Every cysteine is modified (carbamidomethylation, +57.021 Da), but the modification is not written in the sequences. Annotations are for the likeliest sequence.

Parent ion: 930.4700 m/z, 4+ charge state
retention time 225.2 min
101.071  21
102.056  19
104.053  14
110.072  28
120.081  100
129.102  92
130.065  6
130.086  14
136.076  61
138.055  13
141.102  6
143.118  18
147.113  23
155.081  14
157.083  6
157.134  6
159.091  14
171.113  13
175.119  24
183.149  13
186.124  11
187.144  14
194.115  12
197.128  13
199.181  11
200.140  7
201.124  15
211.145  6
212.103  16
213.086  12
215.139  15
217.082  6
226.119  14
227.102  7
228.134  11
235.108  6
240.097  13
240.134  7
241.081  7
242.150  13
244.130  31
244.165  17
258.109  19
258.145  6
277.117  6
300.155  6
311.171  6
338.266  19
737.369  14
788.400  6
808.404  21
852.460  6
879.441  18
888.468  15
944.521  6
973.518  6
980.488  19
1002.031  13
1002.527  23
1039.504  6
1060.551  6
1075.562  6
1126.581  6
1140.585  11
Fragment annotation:
y1: 147.11
y7: 737.37
y8: 808.40
b16²⁺: 973.52
y1-H2O: 129.10
y1-NH3: 130.09
y2-H2O: 258.15
a1: 102.06
a2: 215.14
internal ALD: 300.16
immonium Q: 101.07
immonium M: 104.05
immonium F: 120.08
immonium Y: 136.08
Leading candidate: EIVRDIKEKLCYVALDFEQEMAMVASSSSLEK
Assignment confidence: low
Observed mass: 3717.851 Da

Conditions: Organism(s): Homo sapiens. The sample: material: peripheral blood mononuclear cells; treatment: inflammatory stimulation; extract: nuclear proteins; method: Q Exactive LC-MS/MS. Digestion of the proteins employed trypsin. Peptide fragmentation: HCD.